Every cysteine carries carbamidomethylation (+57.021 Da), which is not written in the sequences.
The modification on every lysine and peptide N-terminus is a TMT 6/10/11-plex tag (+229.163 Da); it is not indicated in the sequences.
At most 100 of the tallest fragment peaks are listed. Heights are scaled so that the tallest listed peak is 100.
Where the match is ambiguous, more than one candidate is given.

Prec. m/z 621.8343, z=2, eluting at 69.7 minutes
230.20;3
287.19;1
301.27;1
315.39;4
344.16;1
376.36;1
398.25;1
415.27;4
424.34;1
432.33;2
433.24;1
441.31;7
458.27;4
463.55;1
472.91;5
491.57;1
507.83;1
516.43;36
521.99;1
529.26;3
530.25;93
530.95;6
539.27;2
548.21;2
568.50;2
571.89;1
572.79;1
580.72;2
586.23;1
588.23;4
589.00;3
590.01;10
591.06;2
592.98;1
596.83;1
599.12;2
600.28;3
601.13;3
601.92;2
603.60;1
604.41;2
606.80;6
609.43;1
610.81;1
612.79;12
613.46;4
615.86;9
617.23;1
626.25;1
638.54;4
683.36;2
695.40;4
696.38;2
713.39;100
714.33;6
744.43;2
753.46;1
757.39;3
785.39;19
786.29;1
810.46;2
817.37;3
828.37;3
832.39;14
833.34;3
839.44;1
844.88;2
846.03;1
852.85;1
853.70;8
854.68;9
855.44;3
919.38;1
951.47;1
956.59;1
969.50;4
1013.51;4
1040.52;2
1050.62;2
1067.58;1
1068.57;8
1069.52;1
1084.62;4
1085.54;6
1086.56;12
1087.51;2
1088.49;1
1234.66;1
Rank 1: GQDSPAPSVR, probability 99%
Elemental formula: C49[13C]4H88N15[15N]O18 | Precursor error: -2.1 ppm | Bond coverage: 6 of 9 | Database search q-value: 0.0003 | Taxon: Rattus norvegicus | Precursor neutral mass: 1241.654 Da | Order not fixed by the main ion series: G1-Q2, S4-P5, P7-S8
Fragment assignments:
- y4, 458.27
- y5, 529.26
- y7, 713.39
- y8, 828.37
- b2, 415.27
- b3, 530.25
- b5, 714.33
- b6, 785.39
- b8, 969.50
- b9, 1068.57
- y4-NH3, 441.31
- y7-H2O, 695.40
- b4-NH3, 600.28
- a6, 757.39
- p-H2O^2+, 612.79
- b6 13C, 786.29
- b9 13C, 1069.52

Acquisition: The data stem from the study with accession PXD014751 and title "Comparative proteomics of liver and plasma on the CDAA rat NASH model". The sample derives from Rattus norvegicus. Sample conditions: strain: Han Wistar (RjHan:WI); time: 12 weeks on diet; diet: CDAA and CSAA animals mixed in one TMT plex. Digest: trypsin. Spectra were acquired by CID fragmentation; the instrument was Orbitrap Fusion Lumos. Low-resolution MS/MS; allow 0.5 m/z on fragment masses.